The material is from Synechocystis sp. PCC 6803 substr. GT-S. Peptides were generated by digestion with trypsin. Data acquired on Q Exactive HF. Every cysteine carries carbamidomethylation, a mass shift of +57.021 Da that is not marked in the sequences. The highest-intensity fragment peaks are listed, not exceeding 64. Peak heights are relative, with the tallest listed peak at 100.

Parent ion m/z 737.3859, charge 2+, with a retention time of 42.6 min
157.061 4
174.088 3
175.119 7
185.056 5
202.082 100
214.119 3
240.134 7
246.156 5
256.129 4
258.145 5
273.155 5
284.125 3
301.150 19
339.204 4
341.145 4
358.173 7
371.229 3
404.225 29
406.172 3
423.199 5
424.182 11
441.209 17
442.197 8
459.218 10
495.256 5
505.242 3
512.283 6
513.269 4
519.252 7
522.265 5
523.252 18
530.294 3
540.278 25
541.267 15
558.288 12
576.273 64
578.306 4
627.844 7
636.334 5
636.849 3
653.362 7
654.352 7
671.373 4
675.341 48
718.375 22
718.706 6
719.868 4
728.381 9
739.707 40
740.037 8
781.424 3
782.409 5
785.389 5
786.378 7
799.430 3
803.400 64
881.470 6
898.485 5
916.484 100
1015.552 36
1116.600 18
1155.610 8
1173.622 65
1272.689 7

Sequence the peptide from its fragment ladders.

With m/z 737.3859 and charge 2+, the precursor has a neutral mass of 1472.757 Da.

y series, C-terminal residue first, counted from water plus a proton (19.018):
y1 175.119: +156.101 = R
y2 246.156: +71.037 = A
y4 404.225: +158.069 = perhaps A + S, or G + T (order unknown)
y5 519.252: +115.027 = D
y6 576.273: +57.021 = G
y7 675.341: +99.068 = V
y8 803.400: +128.059 = Q
y9 916.484: +113.084 = L/I
y10 1015.552: +99.068 = V
y11 1116.600: +101.048 = T
y12 1173.622: +57.022 = G
y13 1272.689: +99.067 = V
From the last y ion up to MH+: 201.08 = perhaps N + S (order unknown)

The b series goes from the N-terminus, and its starting value is a proton (1.007):
b2 202.082: +201.075 = perhaps N + S (order unknown)
b3 301.150: +99.068 = V
b4 358.173: +57.023 = G
b5 459.218: +101.045 = T
b6 558.288: +99.070 = V
b7 671.373: +113.085 = L/I
b8 799.430: +128.057 = Q

What the steps support is [201.075]VGTVLQVGD[158.069]AR; they leave the rest open. L = Leu or Ile.

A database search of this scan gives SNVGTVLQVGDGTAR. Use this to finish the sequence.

SN weighs 201.075, for the gap of 201.075.
GT weighs 158.069, for the gap of 158.069.
Total: 1472.758 Da calculated, 1472.757 Da from the precursor.

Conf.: confident
Annotation:
m/z 174.088: a2
m/z 175.119: y1
m/z 185.056: b2-NH3
m/z 202.082: b2
m/z 214.119: int. NV
m/z 240.134: int. VGT-H2O
m/z 246.156: y2
m/z 258.145: int. VGT
m/z 273.155: a3
m/z 284.125: b3-NH3
m/z 301.150: b3
m/z 341.145: b4-NH3
m/z 358.173: b4
m/z 371.229: int. GTVL
m/z 404.225: y4
m/z 441.209: b5-H2O
m/z 442.197: b5-NH3
m/z 459.218: b5
m/z 519.252: y5
m/z 530.294: a6
m/z 540.278: b6-H2O
m/z 541.267: b6-NH3
m/z 558.288: b6
m/z 576.273: y6
m/z 578.306: y12-H2O^2
m/z 627.844: y13-H2O^2
m/z 636.849: y13^2
m/z 653.362: b7-H2O
m/z 654.352: b7-NH3
m/z 671.373: b7
m/z 675.341: y7
m/z 728.381: precursor-H2O^2
m/z 781.424: b8-H2O
m/z 782.409: b8-NH3
m/z 785.389: y8-H2O
m/z 786.378: y8-NH3
m/z 799.430: b8
m/z 803.400: y8
m/z 881.470: b9-NH3
m/z 916.484: y9
m/z 1015.552: y10
m/z 1116.600: y11
m/z 1155.610: y12-H2O
m/z 1173.622: y12
m/z 1272.689: y13